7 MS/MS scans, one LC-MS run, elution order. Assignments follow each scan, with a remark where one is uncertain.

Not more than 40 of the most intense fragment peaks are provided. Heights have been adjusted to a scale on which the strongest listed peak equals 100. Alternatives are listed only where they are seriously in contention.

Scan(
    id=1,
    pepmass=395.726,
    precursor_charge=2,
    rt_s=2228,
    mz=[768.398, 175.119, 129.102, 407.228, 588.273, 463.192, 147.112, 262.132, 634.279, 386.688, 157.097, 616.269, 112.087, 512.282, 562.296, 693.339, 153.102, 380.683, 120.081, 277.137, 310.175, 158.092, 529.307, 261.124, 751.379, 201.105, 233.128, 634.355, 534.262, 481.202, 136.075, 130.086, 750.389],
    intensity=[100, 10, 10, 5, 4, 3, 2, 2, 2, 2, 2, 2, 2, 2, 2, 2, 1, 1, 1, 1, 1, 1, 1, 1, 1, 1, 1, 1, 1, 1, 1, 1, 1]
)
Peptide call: GVNIPYK - possible, 50%
Peak labels: 129.102 = a(2) | 130.086 = y(1)-NH3 | 136.075 = Imm-Y | 147.112 = y(1) | 157.097 = b(2) | 310.175 = y(2) | 407.228 = y(3) | 634.355 = y(5)

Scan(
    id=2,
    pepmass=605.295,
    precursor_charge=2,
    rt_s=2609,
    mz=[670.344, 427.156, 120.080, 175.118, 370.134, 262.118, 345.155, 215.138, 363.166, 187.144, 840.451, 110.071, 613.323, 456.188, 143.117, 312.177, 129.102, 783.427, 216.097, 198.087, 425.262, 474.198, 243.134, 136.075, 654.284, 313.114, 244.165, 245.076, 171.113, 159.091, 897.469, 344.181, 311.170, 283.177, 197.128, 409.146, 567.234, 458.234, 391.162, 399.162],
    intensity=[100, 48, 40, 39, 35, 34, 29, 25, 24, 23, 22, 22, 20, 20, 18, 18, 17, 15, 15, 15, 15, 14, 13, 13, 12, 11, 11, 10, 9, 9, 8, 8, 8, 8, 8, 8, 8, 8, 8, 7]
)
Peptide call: ES(-h2o)GGGGLGGMLHR - possible, 55% or E(-h2o)SGGGGLGGMLHR - unlikely, 30%
Peak labels for the leading candidate: 110.071 = Imm-H | 143.117 = int. GL-CO | 171.113 = int. GL | 175.118 = y(1) | 312.177 = y(2) | 313.114 = b(4) | 370.134 = b(5) | 399.162 = a(6) | 409.146 = b(6)-H2O | 425.262 = y(3) | 427.156 = b(6) | 613.323 = y(5) | 654.284 = b(9) | 670.344 = y(6) | 783.427 = y(7) | 840.451 = y(8) | 897.469 = y(9)

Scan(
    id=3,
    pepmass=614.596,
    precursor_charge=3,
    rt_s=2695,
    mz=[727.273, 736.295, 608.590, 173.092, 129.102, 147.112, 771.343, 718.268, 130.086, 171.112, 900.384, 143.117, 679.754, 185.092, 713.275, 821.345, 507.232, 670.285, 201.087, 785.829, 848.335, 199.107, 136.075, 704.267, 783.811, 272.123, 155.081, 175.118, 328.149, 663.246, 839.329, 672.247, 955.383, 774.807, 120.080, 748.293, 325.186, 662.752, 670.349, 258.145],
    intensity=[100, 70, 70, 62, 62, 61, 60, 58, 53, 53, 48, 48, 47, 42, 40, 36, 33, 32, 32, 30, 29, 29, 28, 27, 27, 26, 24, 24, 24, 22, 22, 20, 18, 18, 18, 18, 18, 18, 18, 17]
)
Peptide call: EAAVLGC(cam)PAC(cam)AEGELEK plus a calcium ion in place of two protons (+37.947 Da), site not determined - possible, 40%
Peak labels: 129.102 = y(1)-H2O | 130.086 = y(1)-NH3 | 147.112 = y(1) | 173.092 = a(2) | 201.087 = b(2) | 258.145 = y(2)-H2O | 272.123 = b(3) | 608.590 = precursor-H2O^3 | 679.754 = y(12)^2 | 736.295 = y(13)^2 | 785.829 = y(14)^2 | 821.345 = y(15)^2

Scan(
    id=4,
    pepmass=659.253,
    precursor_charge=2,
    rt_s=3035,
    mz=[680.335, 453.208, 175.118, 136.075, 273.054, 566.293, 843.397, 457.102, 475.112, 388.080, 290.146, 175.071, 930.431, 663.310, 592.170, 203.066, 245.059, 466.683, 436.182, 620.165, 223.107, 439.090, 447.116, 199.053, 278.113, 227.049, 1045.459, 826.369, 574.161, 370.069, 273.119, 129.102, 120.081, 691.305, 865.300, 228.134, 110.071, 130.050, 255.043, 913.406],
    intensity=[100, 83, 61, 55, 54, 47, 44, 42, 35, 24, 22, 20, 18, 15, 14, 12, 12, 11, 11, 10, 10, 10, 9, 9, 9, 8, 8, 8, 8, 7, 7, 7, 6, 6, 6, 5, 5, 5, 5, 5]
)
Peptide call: C(pyrocam)EDSYNIYDR - likely, 75%
Peak labels: 136.075 = Imm-Y | 175.071 = int. DS-CO | 175.118 = y(1) | 203.066 = int. DS | 228.134 = int. NI | 245.059 = a(2) | 255.043 = b(2)-H2O | 273.054 = b(2) | 273.119 = y(2)-NH3 | 278.113 = int. YN | 290.146 = y(2) | 370.069 = b(3)-H2O | 388.080 = b(3) | 436.182 = y(3)-NH3 | 447.116 = a(4) | 453.208 = y(3) | 457.102 = b(4)-H2O | 475.112 = b(4) | 566.293 = y(4) | 620.165 = b(5)-H2O | 663.310 = y(5)-NH3 | 680.335 = y(5) | 826.369 = y(6)-NH3 | 843.397 = y(6) | 865.300 = b(7) | 913.406 = y(7)-NH3 | 930.431 = y(7) | 1045.459 = y(8)

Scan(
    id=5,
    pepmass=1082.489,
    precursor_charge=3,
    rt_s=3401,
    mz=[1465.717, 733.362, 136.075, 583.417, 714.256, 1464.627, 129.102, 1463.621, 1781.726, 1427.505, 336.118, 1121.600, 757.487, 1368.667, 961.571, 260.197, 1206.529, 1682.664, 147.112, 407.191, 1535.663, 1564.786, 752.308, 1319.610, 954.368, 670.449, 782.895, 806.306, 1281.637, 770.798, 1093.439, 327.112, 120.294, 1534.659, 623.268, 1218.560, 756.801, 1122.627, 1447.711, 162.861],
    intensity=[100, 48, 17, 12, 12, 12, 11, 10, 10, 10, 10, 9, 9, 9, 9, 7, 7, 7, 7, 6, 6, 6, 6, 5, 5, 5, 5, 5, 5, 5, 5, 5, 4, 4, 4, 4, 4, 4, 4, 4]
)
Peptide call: none found

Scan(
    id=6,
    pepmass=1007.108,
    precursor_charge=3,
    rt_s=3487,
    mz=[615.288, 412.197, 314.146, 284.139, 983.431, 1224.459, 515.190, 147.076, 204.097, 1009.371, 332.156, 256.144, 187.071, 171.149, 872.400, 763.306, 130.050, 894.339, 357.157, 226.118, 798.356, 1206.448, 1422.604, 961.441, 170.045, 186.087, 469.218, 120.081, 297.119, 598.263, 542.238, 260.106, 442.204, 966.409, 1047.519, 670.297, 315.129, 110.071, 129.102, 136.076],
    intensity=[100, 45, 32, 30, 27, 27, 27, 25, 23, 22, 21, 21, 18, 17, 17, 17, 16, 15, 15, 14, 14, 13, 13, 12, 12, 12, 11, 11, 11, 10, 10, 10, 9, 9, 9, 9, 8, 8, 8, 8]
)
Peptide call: VVPGC(cam)AETFMDSQPMQGQQQGQPWQGQ - possible, 60%
Peak labels: 120.081 = Imm-F | 130.050 = y(1)-NH3 | 147.076 = y(1) | 171.149 = a(2) | 186.087 = y(2)-H2O | 187.071 = y(2)-NH3 | 204.097 = y(2) | 314.146 = y(3)-H2O | 315.129 = y(3)-NH3 | 332.156 = y(3) | 357.157 = int. QPM | 412.197 = int. QPW | 442.204 = int. QGQQ | 469.218 = int. GQPW | 515.190 = int. PGC(cam)AE | 542.238 = int. PMQGQ | 598.263 = y(5)-NH3 | 615.288 = y(5) | 670.297 = int. PMQGQQ | 961.441 = b(9) | 1422.604 = b(13)

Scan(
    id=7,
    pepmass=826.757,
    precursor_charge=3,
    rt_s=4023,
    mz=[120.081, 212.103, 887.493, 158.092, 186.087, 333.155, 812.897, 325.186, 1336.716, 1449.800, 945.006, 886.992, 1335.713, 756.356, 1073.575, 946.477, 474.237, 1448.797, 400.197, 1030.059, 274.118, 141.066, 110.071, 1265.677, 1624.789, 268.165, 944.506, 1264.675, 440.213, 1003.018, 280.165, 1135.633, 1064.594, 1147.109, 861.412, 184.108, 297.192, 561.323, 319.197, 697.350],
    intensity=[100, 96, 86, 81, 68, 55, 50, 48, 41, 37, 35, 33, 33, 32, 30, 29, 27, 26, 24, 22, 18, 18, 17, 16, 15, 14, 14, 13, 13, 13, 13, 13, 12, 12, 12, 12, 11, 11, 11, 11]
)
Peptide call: NAFSGIDPN(deam)IIAEAFKIDIETAK - likely, 75%
Peak labels: 120.081 = Imm-F | 158.092 = a(2) | 186.087 = b(2) | 319.197 = y(3) | 333.155 = b(3) | 561.323 = y(5) | 1030.059 = y(19)^2 | 1064.594 = y(9) | 1073.575 = y(20)^2 | 1135.633 = y(10) | 1147.109 = y(21)^2 | 1264.675 = y(11) | 1265.677 = y(11)+i | 1335.713 = y(12) | 1336.716 = y(12)+i | 1448.797 = y(13) | 1449.800 = y(13)+i

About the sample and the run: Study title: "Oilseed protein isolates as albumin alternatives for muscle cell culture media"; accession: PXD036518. Sample details: organism: Brassica napus; material: rapeseed protein isolate; extract: alkaline extraction, acid precipitation, soluble at pH 7.2, ultrafiltration 3 kDa. Enzymatic digestion was performed using trypsin. Recorded with HCD fragmentation (instrument: Orbitrap Exploris 480).